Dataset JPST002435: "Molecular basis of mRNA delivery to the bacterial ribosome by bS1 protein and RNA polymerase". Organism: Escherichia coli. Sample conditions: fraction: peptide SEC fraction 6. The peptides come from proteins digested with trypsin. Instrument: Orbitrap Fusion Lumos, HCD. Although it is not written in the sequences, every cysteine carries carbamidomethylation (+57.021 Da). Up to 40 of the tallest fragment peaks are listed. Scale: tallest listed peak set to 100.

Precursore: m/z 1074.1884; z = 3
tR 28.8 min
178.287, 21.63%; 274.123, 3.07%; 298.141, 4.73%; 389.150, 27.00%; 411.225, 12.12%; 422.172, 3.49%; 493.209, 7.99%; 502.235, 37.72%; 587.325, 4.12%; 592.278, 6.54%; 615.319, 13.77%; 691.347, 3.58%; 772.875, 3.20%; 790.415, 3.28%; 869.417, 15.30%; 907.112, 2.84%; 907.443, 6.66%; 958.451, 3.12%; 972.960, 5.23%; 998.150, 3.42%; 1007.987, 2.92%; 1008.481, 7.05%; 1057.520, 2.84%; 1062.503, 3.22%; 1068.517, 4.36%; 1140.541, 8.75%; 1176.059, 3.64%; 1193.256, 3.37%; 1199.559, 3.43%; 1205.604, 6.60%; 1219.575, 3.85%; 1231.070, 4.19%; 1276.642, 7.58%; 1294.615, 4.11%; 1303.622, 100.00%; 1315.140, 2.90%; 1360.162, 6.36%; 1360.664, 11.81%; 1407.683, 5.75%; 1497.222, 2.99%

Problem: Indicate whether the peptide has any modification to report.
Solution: Negative.

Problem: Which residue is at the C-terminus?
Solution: Lysine, written K.

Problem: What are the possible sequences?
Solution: DICLIPASAHGTNPASAHMAGMQVVVVACDK (prob. 0.99)

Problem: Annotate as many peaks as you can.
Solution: 274.12 = internal IC; 389.15 = b_3; 422.17 = y_3; 493.21 = y_4; 502.24 = b_4; 587.33 = a_5; 592.28 = y_5; 615.32 = b_5; 691.35 = y_6; 772.88 = y_14(2+); 790.42 = y_7; 907.44 = b_18(2+); 972.96 = b_19(2+); 998.15 = y_29(3+); 1008.48 = b_20(2+); 1068.52 = p-NH3(3+); 1140.54 = y_22(2+); 1176.06 = y_23(2+); 1205.60 = y_11; 1219.58 = y_24(2+); 1276.64 = y_12; 1294.62 = y_26-H2O(2+); 1303.62 = y_26(2+); 1315.14 = b_26(2+); 1360.16 = y_27(2+); 1360.66 = y_27(2+) iso1; 1407.68 = y_13